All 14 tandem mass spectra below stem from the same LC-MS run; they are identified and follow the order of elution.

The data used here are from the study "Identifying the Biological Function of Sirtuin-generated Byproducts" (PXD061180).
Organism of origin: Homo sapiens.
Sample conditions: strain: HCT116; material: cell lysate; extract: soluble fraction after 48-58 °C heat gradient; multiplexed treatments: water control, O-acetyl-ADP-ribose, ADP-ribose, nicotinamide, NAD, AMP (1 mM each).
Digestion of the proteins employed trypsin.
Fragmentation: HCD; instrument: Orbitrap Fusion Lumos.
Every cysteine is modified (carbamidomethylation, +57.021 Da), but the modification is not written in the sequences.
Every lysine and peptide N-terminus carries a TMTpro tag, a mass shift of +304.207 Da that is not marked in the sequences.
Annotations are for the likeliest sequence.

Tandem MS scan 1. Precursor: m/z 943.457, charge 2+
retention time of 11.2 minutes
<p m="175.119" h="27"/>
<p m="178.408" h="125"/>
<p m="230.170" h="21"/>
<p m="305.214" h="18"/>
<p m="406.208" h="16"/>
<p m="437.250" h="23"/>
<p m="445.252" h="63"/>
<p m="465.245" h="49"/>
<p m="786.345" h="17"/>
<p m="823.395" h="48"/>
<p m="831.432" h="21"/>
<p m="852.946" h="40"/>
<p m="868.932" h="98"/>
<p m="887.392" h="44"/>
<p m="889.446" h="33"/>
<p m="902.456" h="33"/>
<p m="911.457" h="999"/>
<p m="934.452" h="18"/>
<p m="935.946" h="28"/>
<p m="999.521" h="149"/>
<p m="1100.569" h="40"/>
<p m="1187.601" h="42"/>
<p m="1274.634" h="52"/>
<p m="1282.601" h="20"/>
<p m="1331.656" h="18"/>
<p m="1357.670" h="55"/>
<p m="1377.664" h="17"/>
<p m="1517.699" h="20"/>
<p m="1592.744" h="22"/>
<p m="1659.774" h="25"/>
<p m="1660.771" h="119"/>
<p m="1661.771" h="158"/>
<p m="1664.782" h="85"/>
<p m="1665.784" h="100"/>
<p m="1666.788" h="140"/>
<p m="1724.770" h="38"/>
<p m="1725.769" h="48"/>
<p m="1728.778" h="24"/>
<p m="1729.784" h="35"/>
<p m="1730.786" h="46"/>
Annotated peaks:
* 911.457 = precursor-64(2+)
* 999.521 = y10
* 445.252 = y4
* 1357.670 = y14-64
* 1274.634 = y13
* 465.245 = b1
* 823.395 = b5-64
* 887.392 = b5
* 1187.601 = y12
* 1100.569 = y11
* 175.119 = y1
* 437.250 = a1
* 831.432 = y8
* 305.214 = whole tag
* 934.452 = precursor-18(2+)
* 786.345 = b4
* 1377.664 = b11-64
Suggested sequence: CM(ox)SSTPAGSIEAQAR (prob. 0.99)
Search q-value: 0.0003
Protein: Inactive tyrosine-protein kinase 7 (PTK7, Q13308)
Stretches of unproven order: P6-A7, G8-E11, A12-A14

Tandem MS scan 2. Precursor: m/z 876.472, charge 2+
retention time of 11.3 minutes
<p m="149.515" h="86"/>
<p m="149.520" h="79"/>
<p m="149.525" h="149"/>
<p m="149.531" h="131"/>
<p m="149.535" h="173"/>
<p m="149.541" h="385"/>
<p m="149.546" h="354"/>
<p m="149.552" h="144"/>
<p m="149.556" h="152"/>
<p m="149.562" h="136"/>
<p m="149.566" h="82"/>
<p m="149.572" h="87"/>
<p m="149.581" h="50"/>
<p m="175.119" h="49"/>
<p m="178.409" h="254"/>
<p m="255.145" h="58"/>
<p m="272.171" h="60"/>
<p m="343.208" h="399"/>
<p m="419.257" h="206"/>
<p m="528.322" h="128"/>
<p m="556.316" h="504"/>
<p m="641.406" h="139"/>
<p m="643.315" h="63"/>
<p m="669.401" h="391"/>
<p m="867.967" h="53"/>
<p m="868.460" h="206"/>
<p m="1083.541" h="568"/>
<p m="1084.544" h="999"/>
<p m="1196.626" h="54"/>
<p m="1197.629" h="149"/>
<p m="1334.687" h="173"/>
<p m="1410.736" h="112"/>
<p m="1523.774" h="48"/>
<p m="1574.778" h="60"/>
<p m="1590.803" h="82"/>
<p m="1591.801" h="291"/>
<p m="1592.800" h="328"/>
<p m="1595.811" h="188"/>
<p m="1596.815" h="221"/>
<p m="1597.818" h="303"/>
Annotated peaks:
* 1083.541 = y10
* 556.316 = b2
* 343.208 = y3
* 669.401 = b3
* 419.257 = b1
* 641.406 = a3
* 528.322 = a2
* 643.315 = y6
* 272.171 = y2
* 255.145 = y2-17
* 1196.626 = y11
* 175.119 = y1
Suggested sequence: NHIPITEQGDAPR (prob. 0.99)
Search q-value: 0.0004
Protein: Gem-associated protein 6 (GEMIN6, Q8WXD5)
Stretches of unproven order: P4-E7, Q8-D10

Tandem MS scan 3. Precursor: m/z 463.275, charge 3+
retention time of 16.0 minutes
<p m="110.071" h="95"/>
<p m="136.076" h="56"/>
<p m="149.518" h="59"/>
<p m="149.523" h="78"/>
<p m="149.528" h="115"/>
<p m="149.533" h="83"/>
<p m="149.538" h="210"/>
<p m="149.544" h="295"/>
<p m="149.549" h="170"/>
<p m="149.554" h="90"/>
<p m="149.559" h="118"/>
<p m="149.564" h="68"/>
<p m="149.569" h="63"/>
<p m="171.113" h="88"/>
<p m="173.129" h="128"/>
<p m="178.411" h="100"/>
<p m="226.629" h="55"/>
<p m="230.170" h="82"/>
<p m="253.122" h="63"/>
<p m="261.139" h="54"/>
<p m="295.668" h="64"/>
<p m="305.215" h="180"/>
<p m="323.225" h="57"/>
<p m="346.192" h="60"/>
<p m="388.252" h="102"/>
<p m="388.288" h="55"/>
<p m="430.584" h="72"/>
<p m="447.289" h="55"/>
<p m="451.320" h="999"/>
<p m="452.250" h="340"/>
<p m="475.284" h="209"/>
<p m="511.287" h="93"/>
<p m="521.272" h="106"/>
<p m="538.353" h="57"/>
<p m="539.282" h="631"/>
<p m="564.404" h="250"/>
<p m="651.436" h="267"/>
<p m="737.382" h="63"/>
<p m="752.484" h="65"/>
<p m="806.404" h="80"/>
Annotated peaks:
* 451.320 = y1
* 539.282 = b2
* 452.250 = b1
* 651.436 = y3
* 564.404 = y2
* 475.284 = b2-64
* 305.215 = whole tag
* 521.272 = b2-18
* 511.287 = a2
* 806.404 = b5-18
* 752.484 = y4
* 737.382 = b4
Suggested sequence: M(ox)SPTSLK (prob. 0.99)
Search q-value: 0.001
Protein: 3-hydroxyisobutyryl-CoA hydrolase, mitochondrial (HIBCH, Q6NVY1)
Stretches of unproven order: none

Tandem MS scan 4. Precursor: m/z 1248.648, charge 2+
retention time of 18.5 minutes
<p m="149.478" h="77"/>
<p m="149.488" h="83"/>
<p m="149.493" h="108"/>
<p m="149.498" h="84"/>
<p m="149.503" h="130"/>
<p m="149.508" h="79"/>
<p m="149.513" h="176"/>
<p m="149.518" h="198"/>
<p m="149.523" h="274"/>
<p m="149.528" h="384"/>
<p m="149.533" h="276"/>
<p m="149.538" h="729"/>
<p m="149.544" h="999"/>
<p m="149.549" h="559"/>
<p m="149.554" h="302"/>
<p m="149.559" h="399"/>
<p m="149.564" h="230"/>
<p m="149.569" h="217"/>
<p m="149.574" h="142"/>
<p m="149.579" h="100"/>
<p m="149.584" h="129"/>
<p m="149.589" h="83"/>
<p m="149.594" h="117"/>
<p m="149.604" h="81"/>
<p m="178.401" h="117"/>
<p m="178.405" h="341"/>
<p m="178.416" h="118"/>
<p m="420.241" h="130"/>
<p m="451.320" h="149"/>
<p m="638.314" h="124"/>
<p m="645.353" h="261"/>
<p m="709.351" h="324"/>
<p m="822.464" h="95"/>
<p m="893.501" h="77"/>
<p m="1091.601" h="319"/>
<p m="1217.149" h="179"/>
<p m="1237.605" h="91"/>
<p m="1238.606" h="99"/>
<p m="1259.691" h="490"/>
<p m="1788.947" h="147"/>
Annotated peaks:
* 1259.691 = y10
* 709.351 = b4
* 1091.601 = y8
* 645.353 = b4-64
* 451.320 = y1
* 420.241 = b1
* 638.314 = b3
* 1238.606 = b10 M+1
* 822.464 = y5
* 1237.605 = b10
* 893.501 = y6
Suggested sequence: DM(ox)AAPGTSSVPAPTAGNAEK (prob. 0.90)
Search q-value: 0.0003
Protein: Probable ATP-dependent RNA helicase DDX46 (DDX46, Q7L014)
Stretches of unproven order: M2-A3, P5-V10, P11-A12, P13-T14, G16-E19

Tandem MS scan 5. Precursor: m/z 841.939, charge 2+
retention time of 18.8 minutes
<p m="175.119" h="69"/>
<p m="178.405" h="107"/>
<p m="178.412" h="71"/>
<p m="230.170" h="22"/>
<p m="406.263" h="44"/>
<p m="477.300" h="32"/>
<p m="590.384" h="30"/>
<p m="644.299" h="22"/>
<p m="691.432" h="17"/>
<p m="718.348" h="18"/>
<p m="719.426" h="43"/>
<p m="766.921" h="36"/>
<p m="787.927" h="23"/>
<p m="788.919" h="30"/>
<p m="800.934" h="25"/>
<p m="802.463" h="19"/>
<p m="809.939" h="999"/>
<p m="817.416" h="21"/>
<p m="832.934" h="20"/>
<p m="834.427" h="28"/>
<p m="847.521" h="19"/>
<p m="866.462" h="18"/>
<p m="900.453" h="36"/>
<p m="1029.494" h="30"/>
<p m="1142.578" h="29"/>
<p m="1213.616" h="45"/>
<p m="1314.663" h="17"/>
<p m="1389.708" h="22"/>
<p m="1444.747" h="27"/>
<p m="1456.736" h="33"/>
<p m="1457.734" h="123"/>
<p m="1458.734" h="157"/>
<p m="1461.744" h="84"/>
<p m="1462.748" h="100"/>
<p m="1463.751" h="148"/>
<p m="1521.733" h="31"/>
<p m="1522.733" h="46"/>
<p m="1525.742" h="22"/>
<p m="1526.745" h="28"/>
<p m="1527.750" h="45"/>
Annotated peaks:
* 809.939 = precursor-64(2+)
* 175.119 = y1
* 1213.616 = y12-64
* 406.263 = b1
* 719.426 = b4
* 900.453 = y9-64
* 477.300 = b2
* 1029.494 = y10-64
* 590.384 = b3
* 1142.578 = y11-64
* 817.416 = y8
* 832.934 = precursor-18(2+)
* 802.463 = b5-64
* 866.462 = b5
* 718.348 = y7
* 691.432 = a4
Suggested sequence: TALEM(ox)VQAAGTDR (prob. 0.90)
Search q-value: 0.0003
Protein: DNA-directed RNA polymerases I and III subunit RPAC2 (POLR1D, P0DPB6)
Stretches of unproven order: Q7-D12

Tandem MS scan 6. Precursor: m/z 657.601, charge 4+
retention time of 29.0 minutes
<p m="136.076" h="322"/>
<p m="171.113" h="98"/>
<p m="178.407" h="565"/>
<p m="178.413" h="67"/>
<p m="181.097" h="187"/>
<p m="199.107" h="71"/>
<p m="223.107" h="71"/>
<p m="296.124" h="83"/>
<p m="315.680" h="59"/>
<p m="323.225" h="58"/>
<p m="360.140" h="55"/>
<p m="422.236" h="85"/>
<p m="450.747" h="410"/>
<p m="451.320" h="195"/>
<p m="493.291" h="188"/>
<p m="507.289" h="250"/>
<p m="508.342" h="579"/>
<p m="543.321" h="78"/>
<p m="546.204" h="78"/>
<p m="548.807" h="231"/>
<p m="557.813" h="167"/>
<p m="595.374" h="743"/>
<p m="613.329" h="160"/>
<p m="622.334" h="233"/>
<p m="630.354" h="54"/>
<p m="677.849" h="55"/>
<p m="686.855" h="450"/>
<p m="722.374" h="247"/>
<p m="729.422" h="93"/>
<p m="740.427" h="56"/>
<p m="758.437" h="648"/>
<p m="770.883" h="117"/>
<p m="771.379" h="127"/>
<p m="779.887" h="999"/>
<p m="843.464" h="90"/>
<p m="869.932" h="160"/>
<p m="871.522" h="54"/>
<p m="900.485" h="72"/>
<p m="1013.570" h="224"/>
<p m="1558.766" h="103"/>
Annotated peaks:
* 779.887 = b12(2+)
* 595.374 = y3
* 758.437 = y4
* 508.342 = y2
* 686.855 = b10(2+)
* 450.747 = b6(2+)
* 136.076 = Y immonium
* 507.289 = b7(2+)
* 722.374 = b11(2+)
* 622.334 = b9(2+)
* 548.807 = b8-18(2+)
* 1013.570 = b7
* 451.320 = y1
* 181.097 = internal-PT-18
* 557.813 = b8(2+)
* 869.932 = b14-18(2+)
* 613.329 = b9-18(2+)
* 771.379 = b12-17(2+)
* 770.883 = b12-18(2+)
* 1558.766 = b12
* 171.113 = internal-GI
* 729.422 = b4
* 843.464 = b5
* 422.236 = b5(2+)
* 543.321 = b2
* 900.485 = b6
* 199.107 = internal-PT
* 315.680 = b3(2+)
* 740.427 = y4-18
* 360.140 = internal-TEE
* 677.849 = b10-18(2+)
* 871.522 = y5
* 630.354 = b3
Suggested sequence: THSVNGITEEADPTIYSGK (prob. 0.99)
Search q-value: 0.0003
Protein: Cold shock domain-containing protein E1 (CSDE1, O75534)
Stretches of unproven order: T1-H2, P13-T14

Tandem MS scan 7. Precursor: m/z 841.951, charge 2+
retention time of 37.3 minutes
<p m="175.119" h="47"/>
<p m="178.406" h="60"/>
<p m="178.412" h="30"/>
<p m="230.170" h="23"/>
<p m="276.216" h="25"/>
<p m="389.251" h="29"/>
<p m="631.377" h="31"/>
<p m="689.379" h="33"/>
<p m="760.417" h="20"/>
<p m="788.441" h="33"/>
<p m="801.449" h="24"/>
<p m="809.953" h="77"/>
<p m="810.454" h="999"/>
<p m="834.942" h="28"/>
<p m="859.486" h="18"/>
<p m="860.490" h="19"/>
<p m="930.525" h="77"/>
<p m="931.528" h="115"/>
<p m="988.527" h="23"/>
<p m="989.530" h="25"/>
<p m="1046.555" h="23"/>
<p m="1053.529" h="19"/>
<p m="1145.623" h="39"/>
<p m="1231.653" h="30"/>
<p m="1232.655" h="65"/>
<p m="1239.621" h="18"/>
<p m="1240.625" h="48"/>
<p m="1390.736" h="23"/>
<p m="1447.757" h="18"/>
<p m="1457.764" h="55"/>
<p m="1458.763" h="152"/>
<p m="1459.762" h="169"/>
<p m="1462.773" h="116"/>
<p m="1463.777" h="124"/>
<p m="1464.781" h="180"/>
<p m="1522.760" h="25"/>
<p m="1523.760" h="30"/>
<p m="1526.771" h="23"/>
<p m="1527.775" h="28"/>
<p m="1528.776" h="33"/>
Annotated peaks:
* 809.953 = precursor-64(2+)
* 930.525 = y8
* 175.119 = y1
* 689.379 = b4-64
* 631.377 = y5
* 1231.653 = y11
* 389.251 = y3
* 989.530 = b7-64 M+1
* 988.527 = b7-64
* 760.417 = y6
* 860.490 = y7 M+1
* 859.486 = y7
Suggested sequence: M(ox)SVDAVEIETLR (prob. 0.90)
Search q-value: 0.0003
Protein: General transcription factor II-I (GTF2I, P78347)
Stretches of unproven order: S2-D4, I8-E9, T10-L11

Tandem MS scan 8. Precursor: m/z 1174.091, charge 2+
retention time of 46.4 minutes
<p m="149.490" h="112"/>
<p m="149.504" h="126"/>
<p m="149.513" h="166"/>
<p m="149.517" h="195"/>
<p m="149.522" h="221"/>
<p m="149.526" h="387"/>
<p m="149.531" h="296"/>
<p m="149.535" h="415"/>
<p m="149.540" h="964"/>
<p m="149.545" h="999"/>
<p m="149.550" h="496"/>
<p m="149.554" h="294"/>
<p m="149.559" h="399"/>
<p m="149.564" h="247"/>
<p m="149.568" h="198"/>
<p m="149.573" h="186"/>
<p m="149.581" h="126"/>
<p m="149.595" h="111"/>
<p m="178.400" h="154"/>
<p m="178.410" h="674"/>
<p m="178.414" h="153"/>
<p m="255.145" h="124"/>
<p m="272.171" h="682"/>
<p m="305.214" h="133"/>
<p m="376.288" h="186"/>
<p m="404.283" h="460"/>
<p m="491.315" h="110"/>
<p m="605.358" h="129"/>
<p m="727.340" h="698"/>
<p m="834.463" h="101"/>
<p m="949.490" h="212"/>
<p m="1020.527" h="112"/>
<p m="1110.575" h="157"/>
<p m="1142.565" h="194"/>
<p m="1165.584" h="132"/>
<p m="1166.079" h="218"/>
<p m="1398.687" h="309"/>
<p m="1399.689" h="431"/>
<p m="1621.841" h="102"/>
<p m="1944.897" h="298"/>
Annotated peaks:
* 727.340 = y5
* 272.171 = y2
* 404.283 = b1
* 1399.689 = y12 M+1
* 1398.687 = y12
* 1166.079 = precursor-17(2+) M+1
* 949.490 = b6
* 376.288 = a1
* 305.214 = whole tag
* 1165.584 = precursor-17(2+)
* 605.358 = b3
* 255.145 = y2-17
* 1020.527 = b7
* 491.315 = b2
* 834.463 = b5
Suggested sequence: VSNTQDASVSIVDYYEPR (prob. 0.90)
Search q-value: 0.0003
Protein: CD109 antigen (CD109, Q6YHK3)
Stretches of unproven order: T4-Q5, S8-D13, Y14-E16, P17-R18

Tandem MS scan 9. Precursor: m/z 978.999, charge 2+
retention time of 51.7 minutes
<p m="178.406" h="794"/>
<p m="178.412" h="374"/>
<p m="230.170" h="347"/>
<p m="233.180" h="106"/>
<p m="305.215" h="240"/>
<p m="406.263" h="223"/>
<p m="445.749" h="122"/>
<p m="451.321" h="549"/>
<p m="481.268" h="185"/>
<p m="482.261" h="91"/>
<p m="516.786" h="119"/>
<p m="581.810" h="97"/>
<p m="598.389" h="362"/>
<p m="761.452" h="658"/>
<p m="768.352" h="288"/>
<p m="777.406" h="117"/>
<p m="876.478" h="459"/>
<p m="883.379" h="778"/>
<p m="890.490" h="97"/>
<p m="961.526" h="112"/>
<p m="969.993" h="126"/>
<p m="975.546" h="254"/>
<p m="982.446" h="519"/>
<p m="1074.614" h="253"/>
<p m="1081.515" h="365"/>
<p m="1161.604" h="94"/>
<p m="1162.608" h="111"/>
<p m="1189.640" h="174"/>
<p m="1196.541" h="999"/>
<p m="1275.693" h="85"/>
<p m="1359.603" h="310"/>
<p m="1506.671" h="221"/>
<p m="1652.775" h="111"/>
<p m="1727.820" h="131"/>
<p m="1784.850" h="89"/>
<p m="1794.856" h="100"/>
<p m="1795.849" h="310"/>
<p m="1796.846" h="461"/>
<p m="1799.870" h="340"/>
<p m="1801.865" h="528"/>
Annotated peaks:
* 1196.541 = b8
* 883.379 = b5
* 761.452 = y3
* 451.321 = y1
* 982.446 = b6
* 876.478 = y4
* 1081.515 = b7
* 598.389 = y2
* 1359.603 = b9
* 768.352 = b4
* 975.546 = y5
* 1074.614 = y6
* 305.215 = whole tag
* 406.263 = b1
* 1506.671 = b10
* 1189.640 = y7
* 969.993 = precursor-18(2+)
Suggested sequence: TCSDDVVDYFK (prob. 0.99)
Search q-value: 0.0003
Protein: 28S rRNA (cytosine-C(5))-methyltransferase (NSUN5, Q96P11)
Stretches of unproven order: C2-D4

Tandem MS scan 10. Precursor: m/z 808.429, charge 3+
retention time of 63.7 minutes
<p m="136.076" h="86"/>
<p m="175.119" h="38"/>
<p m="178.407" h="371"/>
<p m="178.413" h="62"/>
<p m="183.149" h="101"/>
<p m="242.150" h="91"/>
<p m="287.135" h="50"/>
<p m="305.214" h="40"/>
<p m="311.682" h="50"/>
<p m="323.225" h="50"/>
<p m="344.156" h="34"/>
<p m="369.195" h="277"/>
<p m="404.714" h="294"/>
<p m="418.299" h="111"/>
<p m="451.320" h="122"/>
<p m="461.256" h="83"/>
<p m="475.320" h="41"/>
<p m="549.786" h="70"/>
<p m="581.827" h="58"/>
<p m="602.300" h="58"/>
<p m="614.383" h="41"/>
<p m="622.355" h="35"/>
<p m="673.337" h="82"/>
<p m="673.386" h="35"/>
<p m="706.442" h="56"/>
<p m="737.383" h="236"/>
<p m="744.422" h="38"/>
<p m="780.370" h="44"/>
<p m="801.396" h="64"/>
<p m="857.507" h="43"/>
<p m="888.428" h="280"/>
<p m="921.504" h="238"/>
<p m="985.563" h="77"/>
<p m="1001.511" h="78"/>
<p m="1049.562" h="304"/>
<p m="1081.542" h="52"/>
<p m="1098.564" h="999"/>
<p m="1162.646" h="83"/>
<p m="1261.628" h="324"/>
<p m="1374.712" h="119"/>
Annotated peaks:
* 1098.564 = y10
* 1261.628 = y11
* 1049.562 = b7
* 888.428 = y8
* 921.504 = b6
* 737.383 = b4
* 1374.712 = y12
* 418.299 = b1
* 242.150 = internal-LQ
* 136.076 = Y immonium
* 1162.646 = b8
* 673.337 = y6
* 1001.511 = y9
* 985.563 = b7-64
* 549.786 = y10(2+)
* 801.396 = y7
* 602.300 = y5
* 1081.542 = y10-17
* 287.135 = internal-SQA
* 857.507 = b6-64
* 475.320 = b2
* 305.214 = whole tag
* 175.119 = y1
* 744.422 = b5-64
* 622.355 = b3
* 673.386 = b4-64
Suggested sequence: IGM(ox)DALQIYPISQANANQR (prob. 0.99)
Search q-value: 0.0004
Protein: Pre-mRNA-splicing factor ATP-dependent RNA helicase PRP16 (DHX38, Q92620)
Stretches of unproven order: A5-L6, N15-Q18

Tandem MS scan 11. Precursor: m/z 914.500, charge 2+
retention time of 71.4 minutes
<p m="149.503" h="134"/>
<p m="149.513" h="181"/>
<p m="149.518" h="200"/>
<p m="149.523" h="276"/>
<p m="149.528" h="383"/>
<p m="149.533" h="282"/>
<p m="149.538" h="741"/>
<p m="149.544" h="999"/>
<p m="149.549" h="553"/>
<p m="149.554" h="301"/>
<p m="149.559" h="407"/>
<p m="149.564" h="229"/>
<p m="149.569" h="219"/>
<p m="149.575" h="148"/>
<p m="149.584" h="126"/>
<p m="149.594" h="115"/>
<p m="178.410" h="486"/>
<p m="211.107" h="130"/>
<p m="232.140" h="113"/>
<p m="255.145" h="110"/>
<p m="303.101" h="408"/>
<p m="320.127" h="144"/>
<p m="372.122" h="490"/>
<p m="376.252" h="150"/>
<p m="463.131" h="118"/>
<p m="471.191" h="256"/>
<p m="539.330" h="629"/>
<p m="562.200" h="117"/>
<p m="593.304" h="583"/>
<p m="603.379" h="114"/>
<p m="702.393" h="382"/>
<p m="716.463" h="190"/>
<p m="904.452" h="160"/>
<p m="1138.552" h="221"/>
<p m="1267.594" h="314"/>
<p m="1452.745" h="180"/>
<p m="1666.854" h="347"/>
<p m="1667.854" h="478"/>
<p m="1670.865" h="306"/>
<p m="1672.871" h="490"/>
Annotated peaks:
* 593.304 = y5
* 716.463 = b5
* 1452.745 = y13
* 376.252 = b1
* 603.379 = b4
* 255.145 = y2-17
Suggested sequence: AGGLIYQLDSYAPR (prob. 0.90)
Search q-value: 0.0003
Protein: Trafficking protein particle complex subunit 4 (TRAPPC4, Q9Y296)
Stretches of unproven order: G2-L4, Y6-D9, S10-R14

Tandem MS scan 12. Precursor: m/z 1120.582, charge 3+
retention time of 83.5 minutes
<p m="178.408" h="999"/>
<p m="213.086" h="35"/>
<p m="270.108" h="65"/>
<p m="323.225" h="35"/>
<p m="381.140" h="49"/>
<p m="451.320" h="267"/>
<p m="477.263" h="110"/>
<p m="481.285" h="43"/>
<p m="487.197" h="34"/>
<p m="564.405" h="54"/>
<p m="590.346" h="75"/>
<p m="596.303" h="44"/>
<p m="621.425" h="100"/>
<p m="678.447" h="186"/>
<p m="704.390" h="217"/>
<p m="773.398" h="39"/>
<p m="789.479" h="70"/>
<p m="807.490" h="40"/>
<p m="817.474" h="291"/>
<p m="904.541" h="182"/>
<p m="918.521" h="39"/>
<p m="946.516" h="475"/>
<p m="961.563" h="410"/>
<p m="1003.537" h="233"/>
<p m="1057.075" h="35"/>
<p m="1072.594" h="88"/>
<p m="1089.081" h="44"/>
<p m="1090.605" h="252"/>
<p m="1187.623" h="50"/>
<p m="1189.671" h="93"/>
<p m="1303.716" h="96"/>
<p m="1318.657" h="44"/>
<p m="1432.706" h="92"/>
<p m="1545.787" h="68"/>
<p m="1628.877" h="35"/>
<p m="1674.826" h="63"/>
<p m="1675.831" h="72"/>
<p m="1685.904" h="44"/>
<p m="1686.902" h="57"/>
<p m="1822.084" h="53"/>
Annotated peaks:
* 946.516 = b6
* 961.563 = y7
* 817.474 = b5
* 451.320 = y1
* 1090.605 = y8
* 1003.537 = b7
* 704.390 = b4
* 678.447 = y4
* 904.541 = y6
* 477.263 = b2
* 621.425 = y3
* 1303.716 = y10
* 1189.671 = y9
* 1432.706 = b11
* 1072.594 = y8-18
* 590.346 = b3
* 1675.831 = b13 M+1
* 789.479 = y5-18
* 1545.787 = b12
* 270.108 = internal-GPD
* 1674.826 = b13
* 1686.902 = y14 M+1
* 564.405 = y2
* 1187.623 = b9
* 1685.904 = y14
* 1318.657 = b10
* 481.285 = y7(2+)
* 807.490 = y5
* 918.521 = a6
* 1628.877 = y13
* 213.086 = internal-PD
Suggested sequence: GDINIEGPSMNIEGPDLNVEGPEGGLK (prob. 0.99)
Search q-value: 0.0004
Protein: Neuroblast differentiation-associated protein AHNAK (AHNAK, Q09666)
Stretches of unproven order: G1-D2, P8-S9, P15-L17

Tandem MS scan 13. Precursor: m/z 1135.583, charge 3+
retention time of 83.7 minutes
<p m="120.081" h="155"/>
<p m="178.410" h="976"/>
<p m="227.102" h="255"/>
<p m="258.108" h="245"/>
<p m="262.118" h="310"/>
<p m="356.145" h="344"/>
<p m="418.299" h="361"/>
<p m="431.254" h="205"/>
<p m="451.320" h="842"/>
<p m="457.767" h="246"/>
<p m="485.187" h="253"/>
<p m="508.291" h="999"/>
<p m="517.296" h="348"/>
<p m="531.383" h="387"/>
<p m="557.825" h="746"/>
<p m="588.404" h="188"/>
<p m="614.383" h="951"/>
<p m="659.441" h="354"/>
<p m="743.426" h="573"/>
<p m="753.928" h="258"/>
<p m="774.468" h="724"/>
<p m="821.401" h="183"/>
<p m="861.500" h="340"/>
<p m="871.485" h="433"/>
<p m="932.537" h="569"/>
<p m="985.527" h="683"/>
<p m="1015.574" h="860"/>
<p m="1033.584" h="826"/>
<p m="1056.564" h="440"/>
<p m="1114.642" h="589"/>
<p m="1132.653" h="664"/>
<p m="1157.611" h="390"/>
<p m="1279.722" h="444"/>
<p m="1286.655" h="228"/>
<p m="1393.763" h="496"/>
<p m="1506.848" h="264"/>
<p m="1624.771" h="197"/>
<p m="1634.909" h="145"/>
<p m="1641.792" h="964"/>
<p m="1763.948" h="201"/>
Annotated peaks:
* 1641.792 = y11
* 614.383 = y2
* 1015.574 = b8-18
* 451.320 = y1
* 1033.584 = b8
* 774.468 = b5
* 985.527 = y5
* 1132.653 = b9
* 1114.642 = b9-18
* 743.426 = y3
* 932.537 = b7
* 1393.763 = b11
* 1279.722 = b10
* 1056.564 = y6
* 871.485 = y4
* 1157.611 = y7
* 531.383 = b2
* 418.299 = b1
* 659.441 = b4
* 356.145 = internal-EPE
* 861.500 = b6
* 262.118 = internal-FN
* 1506.848 = b12
* 227.102 = internal-EP
* 485.187 = internal-EPEE
* 258.108 = internal-QE
* 1286.655 = y8
* 1763.948 = b14
* 1624.771 = y11-17
* 588.404 = b3
* 821.401 = y11(2+)
* 120.081 = F immonium
* 1634.909 = b13
Suggested sequence: LLGADSATVFNIQEPEEETANQEYK (prob. 0.99)
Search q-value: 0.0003
Protein: Palladin (PALLD, Q8WX93)
Stretches of unproven order: P15-E17

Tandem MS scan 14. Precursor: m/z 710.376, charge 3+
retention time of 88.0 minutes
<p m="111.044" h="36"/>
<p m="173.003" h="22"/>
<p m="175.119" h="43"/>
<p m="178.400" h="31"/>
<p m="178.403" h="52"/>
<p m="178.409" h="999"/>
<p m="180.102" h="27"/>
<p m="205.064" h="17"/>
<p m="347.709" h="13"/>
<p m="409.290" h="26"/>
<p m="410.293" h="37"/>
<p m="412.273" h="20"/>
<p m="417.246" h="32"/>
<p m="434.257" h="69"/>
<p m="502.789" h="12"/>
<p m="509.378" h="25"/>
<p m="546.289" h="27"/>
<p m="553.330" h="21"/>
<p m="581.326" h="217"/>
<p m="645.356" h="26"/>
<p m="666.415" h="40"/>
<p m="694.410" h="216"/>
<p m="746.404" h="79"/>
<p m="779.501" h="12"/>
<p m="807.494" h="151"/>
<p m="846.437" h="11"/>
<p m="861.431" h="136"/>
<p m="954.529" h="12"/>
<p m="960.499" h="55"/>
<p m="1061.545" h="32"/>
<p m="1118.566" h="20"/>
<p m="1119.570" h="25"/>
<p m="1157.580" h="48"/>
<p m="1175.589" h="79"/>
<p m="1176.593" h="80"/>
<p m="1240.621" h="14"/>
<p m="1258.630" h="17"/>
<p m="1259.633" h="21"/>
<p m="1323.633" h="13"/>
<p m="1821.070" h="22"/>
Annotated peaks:
* 581.326 = b2
* 694.410 = b3
* 807.494 = b4
* 861.431 = y7
* 1176.593 = y11 M+1
* 746.404 = y6
* 1175.589 = y11
* 434.257 = b1
* 960.499 = y8
* 1157.580 = y11-18
* 175.119 = y1
* 666.415 = a3
* 1061.545 = y9
* 417.246 = y3
* 546.289 = y4
* 645.356 = y5
* 1119.570 = y10 M+1
* 1259.633 = y12-64 M+1
* 553.330 = a2
* 1118.566 = y10
* 1258.630 = y12-64
* 205.064 = internal-M(ox)G
* 954.529 = b5
* 779.501 = a4
Suggested sequence: EFILM(ox)GGTVDTVELER (prob. 0.99)
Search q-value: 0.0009
Protein: Mitochondrial-processing peptidase subunit alpha (PMPCA, Q10713)
Stretches of unproven order: L14-E15